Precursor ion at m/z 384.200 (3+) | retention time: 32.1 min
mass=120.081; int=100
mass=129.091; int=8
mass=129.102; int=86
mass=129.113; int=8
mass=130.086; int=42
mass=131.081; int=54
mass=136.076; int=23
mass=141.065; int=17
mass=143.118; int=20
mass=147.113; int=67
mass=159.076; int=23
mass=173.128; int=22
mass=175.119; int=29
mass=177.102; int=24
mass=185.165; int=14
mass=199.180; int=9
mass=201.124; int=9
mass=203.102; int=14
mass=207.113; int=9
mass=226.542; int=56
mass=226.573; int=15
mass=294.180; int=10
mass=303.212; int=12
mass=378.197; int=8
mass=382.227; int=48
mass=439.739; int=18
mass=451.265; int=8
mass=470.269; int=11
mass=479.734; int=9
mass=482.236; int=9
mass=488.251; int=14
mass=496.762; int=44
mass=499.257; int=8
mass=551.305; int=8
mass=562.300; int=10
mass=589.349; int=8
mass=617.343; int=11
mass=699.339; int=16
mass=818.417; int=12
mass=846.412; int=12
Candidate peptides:
1. GTNDLREAFK (very strong, 99%)
Modified residues: none; Chemical formula: C49H79N15O17; Cleavages seen: 5 of 9; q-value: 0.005; Source protein: Probable butyrate kinase (buk, A0ABX5QPS0); Location: 252-261; Precursor neutral mass: 1149.578 Da
Fragment annotation:
mass=120.081; int=100; ann=imm F
mass=129.091; int=8; ann=?
mass=129.102; int=86; ann=y1-H2O
mass=129.113; int=8; ann=imm R
mass=130.086; int=42; ann=y1-NH3
mass=131.081; int=54; ann=a2
mass=136.076; int=23; ann=?
mass=141.065; int=17; ann=b2-H2O
mass=143.118; int=20; ann=?
mass=147.113; int=67; ann=y1
mass=159.076; int=23; ann=b2
mass=173.128; int=22; ann=?
mass=175.119; int=29; ann=?
mass=177.102; int=24; ann=?
mass=185.165; int=14; ann=?
mass=199.180; int=9; ann=?
mass=201.124; int=9; ann=?
mass=203.102; int=14; ann=?
mass=207.113; int=9; ann=?
mass=226.542; int=56; ann=?
mass=226.573; int=15; ann=?
mass=294.180; int=10; ann=y2
mass=303.212; int=12; ann=?
mass=378.197; int=8; ann=p-H2O³⁺
mass=382.227; int=48; ann=y6²⁺
mass=439.739; int=18; ann=y7²⁺
mass=451.265; int=8; ann=?
mass=470.269; int=11; ann=internal LREA
mass=479.734; int=9; ann=?
mass=482.236; int=9; ann=?
mass=488.251; int=14; ann=y8-NH3²⁺
mass=496.762; int=44; ann=y8²⁺
mass=499.257; int=8; ann=?
mass=551.305; int=8; ann=?
mass=562.300; int=10; ann=?
mass=589.349; int=8; ann=?
mass=617.343; int=11; ann=?
mass=699.339; int=16; ann=?
mass=818.417; int=12; ann=?
mass=846.412; int=12; ann=?

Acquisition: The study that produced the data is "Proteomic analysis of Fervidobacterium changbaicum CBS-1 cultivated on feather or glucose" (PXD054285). Sample origin: Fervidobacterium changbaicum. Conditions of this sample: strain: CBS-1; genome: CP026721. Proteolytic enzyme: trypsin. Measured on Orbitrap Exploris 480.